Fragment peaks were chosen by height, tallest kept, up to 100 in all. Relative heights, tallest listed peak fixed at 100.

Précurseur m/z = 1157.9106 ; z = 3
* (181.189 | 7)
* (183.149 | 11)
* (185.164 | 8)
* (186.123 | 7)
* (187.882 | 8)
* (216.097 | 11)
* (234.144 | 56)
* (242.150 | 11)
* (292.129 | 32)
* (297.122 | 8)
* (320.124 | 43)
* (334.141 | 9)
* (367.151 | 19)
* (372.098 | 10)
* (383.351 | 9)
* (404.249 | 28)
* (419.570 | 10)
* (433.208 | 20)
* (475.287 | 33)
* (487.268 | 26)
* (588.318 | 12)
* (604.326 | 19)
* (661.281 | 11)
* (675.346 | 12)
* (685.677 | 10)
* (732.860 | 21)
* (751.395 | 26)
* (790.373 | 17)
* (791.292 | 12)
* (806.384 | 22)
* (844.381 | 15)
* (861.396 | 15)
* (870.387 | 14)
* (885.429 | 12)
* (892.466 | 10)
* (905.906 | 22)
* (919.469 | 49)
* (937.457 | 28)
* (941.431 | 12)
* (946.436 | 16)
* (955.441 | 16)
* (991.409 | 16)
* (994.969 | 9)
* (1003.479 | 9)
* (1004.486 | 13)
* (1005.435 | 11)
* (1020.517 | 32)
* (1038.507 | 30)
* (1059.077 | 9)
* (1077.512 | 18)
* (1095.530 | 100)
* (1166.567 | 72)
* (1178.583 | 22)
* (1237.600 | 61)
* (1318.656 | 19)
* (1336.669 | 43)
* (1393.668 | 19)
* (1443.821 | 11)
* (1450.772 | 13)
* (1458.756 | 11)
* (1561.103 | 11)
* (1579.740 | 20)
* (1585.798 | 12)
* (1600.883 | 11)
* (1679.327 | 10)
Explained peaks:
y2: 234.144
y4: 404.249
y5: 475.287
y6: 604.326
y7: 751.395
y9: 937.457
y10: 1038.507
y11: 1095.530
y12: 1166.567
y13: 1237.600
y14: 1336.669
b2: 320.124
b3: 433.208
b5: 675.346
b6: 806.384
b7: 919.469
b8: 1020.517
b10: 1178.583
b12: 1393.668
b13++: 732.860
b14: 1579.740
b14++: 790.373
b15++: 870.387
b16++: 905.906
b17++: 955.441
y11-H2O: 1077.512
y14-H2O: 1318.656
b17-H2O++: 946.436
a2: 292.129
int. SQ: 216.097
int. VAA: 242.150
int. GEF: 334.141
int. IKNM: 487.268
Match: (cam)-DFIKNMITGTSQADC(cam)AVLIVAAGTGEFEAGISK, 65%
Observed mass: 3470.710 Da

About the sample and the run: Sample: Drosophila melanogaster. Ovaries lysed in SDS, acetone precipitated, urea denatured, reduced, alkylated, trypsin digested; biotinylated peptides enriched on streptavidin beads and eluted with acetonitrile/TFA; label-free LC-MS/MS on Orbitrap Eclipse. Experimental condition: material: ovary; genotype: transgenic Zucchini-TurboID; treatment: bait: Zucchini-TurboID; extract: streptavidin-enriched biotinylated peptides. The peptides come from proteins digested with trypsin. How were the spectra acquired? On Orbitrap Eclipse, using HCD.